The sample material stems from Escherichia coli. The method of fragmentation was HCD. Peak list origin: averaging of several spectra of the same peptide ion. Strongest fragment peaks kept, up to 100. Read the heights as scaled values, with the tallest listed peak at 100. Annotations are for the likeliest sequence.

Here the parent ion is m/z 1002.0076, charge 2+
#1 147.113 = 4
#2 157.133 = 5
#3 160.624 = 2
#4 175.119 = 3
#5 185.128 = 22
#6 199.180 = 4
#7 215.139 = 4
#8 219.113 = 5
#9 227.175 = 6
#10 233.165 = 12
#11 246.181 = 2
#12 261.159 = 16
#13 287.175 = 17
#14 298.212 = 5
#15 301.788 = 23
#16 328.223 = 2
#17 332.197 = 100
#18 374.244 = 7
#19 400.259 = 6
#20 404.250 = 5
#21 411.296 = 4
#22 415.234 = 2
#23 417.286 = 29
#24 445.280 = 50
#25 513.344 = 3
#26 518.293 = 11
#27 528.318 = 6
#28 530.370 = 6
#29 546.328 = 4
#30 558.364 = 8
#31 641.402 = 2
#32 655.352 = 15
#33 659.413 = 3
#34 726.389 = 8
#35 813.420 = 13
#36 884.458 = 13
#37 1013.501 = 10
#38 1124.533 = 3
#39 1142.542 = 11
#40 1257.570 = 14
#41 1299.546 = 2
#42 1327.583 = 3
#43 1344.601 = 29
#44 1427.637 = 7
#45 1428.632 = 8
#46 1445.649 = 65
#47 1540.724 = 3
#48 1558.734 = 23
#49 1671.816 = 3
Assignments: [(332.197, "b3"), (1445.649, "y14"), (445.280, "b4"), (1344.601, "y13"), (417.286, "a4"), (1558.734, "y15"), (185.128, "b2"), (261.159, "int. FL"), (655.352, "y6"), (1257.570, "y12"), (813.420, "y8"), (884.458, "y9"), (233.165, "int. FL-CO"), (1142.542, "y11"), (518.293, "y5"), (1013.501, "y10"), (726.389, "y7"), (558.364, "b5"), (1428.632, "y14-NH3"), (1427.637, "y14-H2O"), (374.244, "int. FLI"), (530.370, "a5"), (227.175, "int. LI"), (219.113, "int. AF"), (157.133, "a2"), (404.250, "y4"), (199.180, "int. LI-CO"), (147.113, "y1"), (215.139, "int. IT"), (1671.816, "y16"), (1540.724, "y15-H2O"), (659.413, "b6"), (1124.533, "y11-H2O"), (1327.583, "y13-NH3"), (246.181, "y2"), (641.402, "b6-H2O"), (328.223, "int. LIT")]
Proposed peptide: LAFLITSDEEASAHNGTVK, 0.99
Calculated mass: 2002.0007 Da; Explained intensity: 87%; Protein: Succinyl-diaminopimelate desuccinylase (dapE, P0AED7); Species: Escherichia coli